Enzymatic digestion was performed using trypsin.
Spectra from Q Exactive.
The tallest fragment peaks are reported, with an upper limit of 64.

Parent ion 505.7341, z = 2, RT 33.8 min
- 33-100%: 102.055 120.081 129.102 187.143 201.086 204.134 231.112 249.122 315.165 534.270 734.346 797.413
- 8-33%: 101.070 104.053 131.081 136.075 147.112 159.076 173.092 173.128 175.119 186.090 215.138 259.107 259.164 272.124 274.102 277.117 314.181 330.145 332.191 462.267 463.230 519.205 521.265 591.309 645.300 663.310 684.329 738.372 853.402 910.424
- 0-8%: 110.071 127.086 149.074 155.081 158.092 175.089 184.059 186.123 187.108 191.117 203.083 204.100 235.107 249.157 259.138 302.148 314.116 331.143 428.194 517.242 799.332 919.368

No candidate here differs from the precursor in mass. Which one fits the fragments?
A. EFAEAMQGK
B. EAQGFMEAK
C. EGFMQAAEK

Select A (EFAEAMQGK).

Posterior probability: 99%
Interpreted peaks:
  101.070 immonium Q
  102.055 a(1)+
  104.053 immonium M
  120.081 immonium F
  129.102 y(1)-H2O+
  147.112 y(1)+
  173.092 internal AE-CO
  175.089 internal AM-CO
  186.123 y(2)-H2O+
  187.108 y(2)-NH3+
  201.086 internal AE
  203.083 internal AM
  204.134 y(2)+
  249.122 a(2)+
  259.107 b(2)-H2O+
  272.124 internal AEA
  277.117 b(2)+
  314.181 y(3)-H2O+
  315.165 y(3)-NH3+
  330.145 b(3)-H2O+
  331.143 internal AMQ
  332.191 y(3)+
  463.230 y(4)+
  517.242 y(5)-NH3+
  534.270 y(5)+
  645.300 y(6)-H2O+
  663.310 y(6)+
  734.346 y(7)+